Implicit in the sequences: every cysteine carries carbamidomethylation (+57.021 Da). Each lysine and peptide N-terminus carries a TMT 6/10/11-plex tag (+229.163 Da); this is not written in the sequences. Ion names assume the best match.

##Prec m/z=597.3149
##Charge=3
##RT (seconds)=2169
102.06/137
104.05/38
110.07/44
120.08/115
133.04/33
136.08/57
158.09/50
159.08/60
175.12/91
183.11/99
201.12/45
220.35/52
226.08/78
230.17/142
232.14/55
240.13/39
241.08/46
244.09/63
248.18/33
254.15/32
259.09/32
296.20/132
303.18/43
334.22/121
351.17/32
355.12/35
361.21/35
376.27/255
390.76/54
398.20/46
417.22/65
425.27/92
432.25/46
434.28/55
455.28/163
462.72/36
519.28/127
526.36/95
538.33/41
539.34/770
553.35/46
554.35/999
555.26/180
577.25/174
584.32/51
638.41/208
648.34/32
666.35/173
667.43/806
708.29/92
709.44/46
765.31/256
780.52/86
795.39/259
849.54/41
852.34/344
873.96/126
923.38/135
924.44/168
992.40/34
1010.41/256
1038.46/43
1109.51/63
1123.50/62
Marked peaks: 175.12 (y(1) +R); 232.14 (y(2) +G); 303.18 (y(3) +A); 417.22 (y(4) +N); 577.25 (y(5) +C); 708.29 (y(6) +M); 765.31 (y(7) +G); 852.34 (y(8) +S); 923.38 (y(9) +A); 1010.41 (y(10) +S); 1123.50 (y(11) +I); 455.28 (b(3) +GPA); 554.35 (b(4) +V); 667.43 (b(5) +I); 780.52 (b(6) +I); 158.09 (y(1)-NH3); 992.40 (y(10)-H2O); 849.54 (b(7)-H2O); 526.36 (a(4)); 159.08 (SA internal); 183.11 (IS-H2O internal); 201.12 (IS internal); 104.05 (Imm-M); 133.04 (Imm-C(cam)); 230.17 (whole tag)
Leading candidate: GPAVIISASGMCNAGR
Probability: 99%
Elemental formula: C71[13C]4H129N22[15N]O23S2
Precursor mass error: +2.8 ppm
Bonds covered: 13 of 15
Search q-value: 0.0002

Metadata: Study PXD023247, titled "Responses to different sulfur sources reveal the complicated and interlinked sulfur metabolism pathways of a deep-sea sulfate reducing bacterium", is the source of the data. Derived from Oceanidesulfovibrio marinus. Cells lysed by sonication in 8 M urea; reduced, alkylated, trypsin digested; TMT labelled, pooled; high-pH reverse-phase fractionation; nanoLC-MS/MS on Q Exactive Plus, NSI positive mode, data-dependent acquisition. Experimental condition: run type: fraction series; strain: CS1; material: cells. Enzyme: trypsin. The peptide ions were fragmented by HCD; the mass spectrometer was Q Exactive Plus.